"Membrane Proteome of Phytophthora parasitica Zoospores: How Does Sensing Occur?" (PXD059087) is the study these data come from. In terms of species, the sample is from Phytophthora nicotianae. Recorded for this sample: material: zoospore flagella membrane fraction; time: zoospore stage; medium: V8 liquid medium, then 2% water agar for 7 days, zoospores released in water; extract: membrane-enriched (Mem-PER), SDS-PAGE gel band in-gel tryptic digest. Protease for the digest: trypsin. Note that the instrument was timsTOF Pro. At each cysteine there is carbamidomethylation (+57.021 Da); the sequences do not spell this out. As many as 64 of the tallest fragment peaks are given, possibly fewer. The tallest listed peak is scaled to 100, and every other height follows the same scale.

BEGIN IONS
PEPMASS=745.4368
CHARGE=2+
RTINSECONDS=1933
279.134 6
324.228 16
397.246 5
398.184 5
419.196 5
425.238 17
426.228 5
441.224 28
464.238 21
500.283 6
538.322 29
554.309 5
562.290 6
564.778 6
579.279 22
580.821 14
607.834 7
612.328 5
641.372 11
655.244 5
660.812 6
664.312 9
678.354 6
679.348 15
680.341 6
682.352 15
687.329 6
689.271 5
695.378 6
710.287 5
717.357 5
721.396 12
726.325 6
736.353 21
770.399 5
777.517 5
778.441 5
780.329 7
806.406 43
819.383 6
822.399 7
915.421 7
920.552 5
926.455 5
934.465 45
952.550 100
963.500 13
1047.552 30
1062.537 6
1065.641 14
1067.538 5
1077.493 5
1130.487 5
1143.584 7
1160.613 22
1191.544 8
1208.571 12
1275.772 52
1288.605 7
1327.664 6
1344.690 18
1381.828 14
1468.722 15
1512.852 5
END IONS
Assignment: VDPIIPTLAAPPASK [very likely]
Modified residues: none | Calculated monoisotopic mass: 1488.8552 Da | Precursor mass error: +2.6 ppm | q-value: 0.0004 | Precursor neutral mass: 1488.859 Da
Labelled peaks:
ion	m/z
y7	641.372
y10	952.550
y11	1065.641
y13	1275.772
b4	425.238
b5	538.322
b9	920.552
a4	397.246
internal-PII	324.228